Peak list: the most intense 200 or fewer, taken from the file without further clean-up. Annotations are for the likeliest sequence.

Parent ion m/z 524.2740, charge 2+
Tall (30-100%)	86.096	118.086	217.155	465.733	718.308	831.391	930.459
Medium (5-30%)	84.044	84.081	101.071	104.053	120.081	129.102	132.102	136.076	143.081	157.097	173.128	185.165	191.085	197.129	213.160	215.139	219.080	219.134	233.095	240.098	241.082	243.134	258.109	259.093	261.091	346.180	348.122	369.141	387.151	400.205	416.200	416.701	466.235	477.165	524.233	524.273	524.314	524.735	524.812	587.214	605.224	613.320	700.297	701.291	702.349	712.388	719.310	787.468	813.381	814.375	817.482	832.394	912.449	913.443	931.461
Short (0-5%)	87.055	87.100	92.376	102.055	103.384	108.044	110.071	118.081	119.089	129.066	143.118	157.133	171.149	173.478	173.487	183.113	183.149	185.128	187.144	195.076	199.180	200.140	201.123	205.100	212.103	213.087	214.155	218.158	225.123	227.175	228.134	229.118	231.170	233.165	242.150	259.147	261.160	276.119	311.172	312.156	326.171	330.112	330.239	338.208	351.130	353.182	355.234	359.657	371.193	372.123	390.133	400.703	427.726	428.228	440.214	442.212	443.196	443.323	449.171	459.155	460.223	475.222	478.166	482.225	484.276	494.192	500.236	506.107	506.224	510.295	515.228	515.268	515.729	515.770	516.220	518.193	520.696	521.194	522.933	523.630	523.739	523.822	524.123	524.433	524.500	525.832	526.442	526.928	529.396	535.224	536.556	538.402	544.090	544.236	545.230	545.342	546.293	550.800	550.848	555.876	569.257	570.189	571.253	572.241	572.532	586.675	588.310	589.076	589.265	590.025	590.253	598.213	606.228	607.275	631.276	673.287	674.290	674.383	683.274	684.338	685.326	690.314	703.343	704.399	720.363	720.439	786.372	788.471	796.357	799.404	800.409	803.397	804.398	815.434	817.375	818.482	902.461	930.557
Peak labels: 118.086: y1, 217.155: y2, 330.239: y3, 443.323: y4, 219.080: b2, 348.122: b3, 477.165: b4, 605.224: b5, 718.308: b6, 831.391: b7, 930.459: b8, 330.112: b3-H2O, 459.155: b4-H2O, 587.214: b5-H2O, 700.297: b6-H2O, 813.381: b7-H2O, 912.449: b8-H2O, 191.085: a2, 449.171: a4, 690.314: a6, 803.397: a7, 902.461: a8, 515.268: precursor-H2O^2, 524.273: precursor^2, 185.165: internal-LV-CO, 199.180: internal-LL-CO, 213.160: internal-LV, 214.155: internal-QL-CO, 227.175: internal-LL, 233.095: internal-ME-CO, 240.098: internal-EQ-H2O, 241.082: internal-EE-H2O, 242.150: internal-QL, 258.109: internal-EQ, 259.093: internal-EE, 261.091: internal-ME, 353.182: internal-EQL-H2O, 355.234: internal-QLL, 369.141: internal-EEQ-H2O, 371.193: internal-EQL, 372.123: internal-MEE-H2O, 387.151: internal-EEQ, 390.133: internal-MEE, 484.276: internal-EQLL, 500.236: internal-EEQL, 518.193: internal-MEEQ, 84.044: imm E-H2O, 86.096: imm L/I, 101.071: imm Q, 102.055: imm E, 104.053: imm M, 87.100: imm L/I M+1, 119.089: y1 M+1, 218.158: y2 M+1, 478.166: b4 M+1, 515.770: precursor-H2O^2 M+1, 606.228: b5 M+1, 719.310: b6 M+1, 804.398: a7 M+1, 832.394: b7 M+1, 931.461: b8 M+1
Rank 1: SMEEQLLVV - 0.99
Formula: C45H78N10O16S
Monoisotopic mass: 1046.5318 Da
Error: +1.6 ppm
Matched intensity: 60%
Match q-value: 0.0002
Protein match: Nucleolar protein 14 (NOP14, P78316)
Position in protein: 443-451
Observed mass: 1046.533 Da

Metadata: Sample source (organism): Homo sapiens. Sample details: run type: fraction series; strain: SK-N-MC expressing HLA-A*02:01; material: cells; health: Ewing sarcoma; treatment: interferon gamma; dose: 100 IU/mL; time: 24 h; extract: HLA class I peptides (bb7.2 immunoprecipitation); fraction: 5. There was no protease digestion in this experiment. The peptide ions were fragmented by HCD; the mass spectrometer was Orbitrap Fusion.